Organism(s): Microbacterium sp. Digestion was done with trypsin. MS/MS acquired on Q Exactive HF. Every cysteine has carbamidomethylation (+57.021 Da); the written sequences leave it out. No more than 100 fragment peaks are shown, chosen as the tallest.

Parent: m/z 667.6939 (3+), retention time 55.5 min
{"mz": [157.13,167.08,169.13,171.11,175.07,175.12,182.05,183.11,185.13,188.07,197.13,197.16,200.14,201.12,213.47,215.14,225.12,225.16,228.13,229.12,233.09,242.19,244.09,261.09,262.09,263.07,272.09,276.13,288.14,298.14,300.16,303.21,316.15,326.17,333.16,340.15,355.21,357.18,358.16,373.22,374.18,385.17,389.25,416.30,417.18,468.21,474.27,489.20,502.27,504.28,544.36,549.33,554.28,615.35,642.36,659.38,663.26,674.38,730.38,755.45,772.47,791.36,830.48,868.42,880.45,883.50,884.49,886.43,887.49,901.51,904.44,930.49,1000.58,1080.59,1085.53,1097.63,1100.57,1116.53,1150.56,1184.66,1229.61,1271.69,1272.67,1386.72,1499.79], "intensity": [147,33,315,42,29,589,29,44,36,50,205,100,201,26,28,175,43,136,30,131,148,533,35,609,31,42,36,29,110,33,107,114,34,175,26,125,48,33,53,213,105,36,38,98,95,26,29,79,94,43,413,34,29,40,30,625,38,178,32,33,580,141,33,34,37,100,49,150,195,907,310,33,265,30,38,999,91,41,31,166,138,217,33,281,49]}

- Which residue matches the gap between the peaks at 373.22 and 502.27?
  Here the gap is 129.05, a match for glutamate (E) with its residue mass of 129.04.

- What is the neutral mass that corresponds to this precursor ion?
  The m/z less the proton mass (1.00728), all multiplied by 3, is 2000.060 Da.

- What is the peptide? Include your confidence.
  #1 LKMEIDSSPVEIDQLKR: confident, 99%

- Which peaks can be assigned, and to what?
  - 169.13: PV-CO internal
- 175.07: SS internal
- 175.12: y1
- 197.13: PV internal
- 200.14: y3-NH3^2+
- 201.12: ID-CO internal
- 225.16: b2-NH3
- 229.12: ID internal
- 233.09: ME-CO internal
- 242.19: b2
- 244.09: DQ internal
- 261.09: ME internal
- 298.14: IDS-H2O internal
- 303.21: y2
- 316.15: IDS internal
- 326.17: PVE internal
- 340.15: EID-H2O internal
- 355.21: b3-H2O
- 357.18: b6-NH3^2+
- 358.16: EID internal
- 373.22: b3
- 374.18: MEI internal
- 416.30: y3
- 489.20: MEID internal
- 502.27: b4
- 544.36: y4
- 554.28: PVEID internal
- 615.35: b5
- 642.36: y5-NH3
- 659.38: y5
- 730.38: b6
- 755.45: y6-NH3
- 772.47: y6
- 880.45: y15^2+
- 883.50: y7-H2O
- 884.49: y7-NH3
- 886.43: b8-H2O
- 901.51: y7
- 904.44: b8
- 1000.58: y8
- 1080.59: y9-NH3
- 1097.63: y9
- 1100.57: b10
- 1184.66: y10
- 1229.61: b11
- 1271.69: y11
- 1386.72: y12

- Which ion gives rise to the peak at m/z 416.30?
  The signal at m/z 416.30 is annotated y3: the last 3 residues (LKR), charge 1+.